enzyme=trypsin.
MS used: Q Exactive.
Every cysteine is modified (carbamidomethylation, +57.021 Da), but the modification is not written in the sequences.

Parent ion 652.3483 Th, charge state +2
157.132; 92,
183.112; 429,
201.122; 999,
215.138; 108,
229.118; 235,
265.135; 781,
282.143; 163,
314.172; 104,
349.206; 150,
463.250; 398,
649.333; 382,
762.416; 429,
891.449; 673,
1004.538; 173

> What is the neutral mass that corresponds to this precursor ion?
A neutral mass of 1302.682 Da follows from (m/z − 1.00728) × 2.

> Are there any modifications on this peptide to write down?
No, none.

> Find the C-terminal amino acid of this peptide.
Lysine, symbol K.

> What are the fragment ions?
m/z 201.122: a2
m/z 229.118: b2
m/z 282.143: b3-H2O
m/z 314.172: int. ALE
m/z 349.206: y3
m/z 463.250: y4
m/z 649.333: y5
m/z 762.416: y6
m/z 891.449: y7
m/z 1004.538: y8

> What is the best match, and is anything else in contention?
1. EVALELWNTTK [99%]

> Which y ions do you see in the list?
y3, y4, y5, y6, y7 and y8.

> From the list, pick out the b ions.
b2.